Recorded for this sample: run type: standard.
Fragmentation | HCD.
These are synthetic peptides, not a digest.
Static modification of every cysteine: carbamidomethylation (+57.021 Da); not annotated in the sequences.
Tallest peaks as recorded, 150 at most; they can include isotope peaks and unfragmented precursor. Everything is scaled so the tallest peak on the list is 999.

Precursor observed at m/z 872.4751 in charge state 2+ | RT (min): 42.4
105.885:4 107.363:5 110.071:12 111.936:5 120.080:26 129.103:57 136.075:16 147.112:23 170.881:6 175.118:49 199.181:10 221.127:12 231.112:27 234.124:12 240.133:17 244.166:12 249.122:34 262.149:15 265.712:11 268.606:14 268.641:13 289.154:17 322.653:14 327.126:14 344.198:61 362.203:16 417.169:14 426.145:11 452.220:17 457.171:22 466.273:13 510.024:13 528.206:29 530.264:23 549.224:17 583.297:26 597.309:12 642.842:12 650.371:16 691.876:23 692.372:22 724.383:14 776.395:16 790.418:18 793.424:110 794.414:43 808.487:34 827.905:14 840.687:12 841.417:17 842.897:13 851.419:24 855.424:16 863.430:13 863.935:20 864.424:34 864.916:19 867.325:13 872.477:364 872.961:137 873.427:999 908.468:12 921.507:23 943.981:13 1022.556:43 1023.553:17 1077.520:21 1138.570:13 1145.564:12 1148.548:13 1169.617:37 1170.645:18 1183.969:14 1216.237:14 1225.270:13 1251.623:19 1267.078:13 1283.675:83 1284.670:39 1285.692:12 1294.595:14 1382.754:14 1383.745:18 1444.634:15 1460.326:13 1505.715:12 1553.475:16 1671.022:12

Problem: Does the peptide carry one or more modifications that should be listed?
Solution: No, nothing to report.

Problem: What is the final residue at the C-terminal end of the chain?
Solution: R (arginine).

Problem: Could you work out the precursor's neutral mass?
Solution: Neutral mass: 1742.936 Da; formula: (m/z − 1.00728) × 2.

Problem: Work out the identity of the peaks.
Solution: [(175.118, "y1+ +R"), (262.149, "y2+ +S"), (793.424, "y7+"), (921.507, "y8+ +K"), (1022.556, "y9+ +T"), (1169.617, "y10+ +F"), (1283.675, "y11+ +N"), (1382.754, "y12+ +V"), (691.876, "y12++"), (249.122, "b2+ +FT"), (362.203, "b3+ +I"), (776.395, "y7-NH3+"), (790.418, "y14-NH3++"), (231.112, "b2-H2O+"), (344.198, "b3-H2O+"), (221.127, "a2+"), (120.080, "F immonium"), (136.075, "Y immonium"), (692.372, "y12++ 13C"), (1023.553, "y9+ 13C"), (1284.670, "y11+ 13C")]

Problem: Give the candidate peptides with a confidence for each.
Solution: FTIVNFTKPASLYSR
Match confidence: almost certain
Could also be: none

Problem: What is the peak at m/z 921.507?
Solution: m/z 921.507 = y8+; the last 8 residues (KPASLYSR), charge 1+.

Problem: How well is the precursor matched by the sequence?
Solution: The calculated m/z comes out at 872.4751, for an error of +0.1 ppm.

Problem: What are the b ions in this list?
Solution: b2 and b3.

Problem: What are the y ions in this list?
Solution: y1, y2, y7, y8, y9, y10, y11 and y12.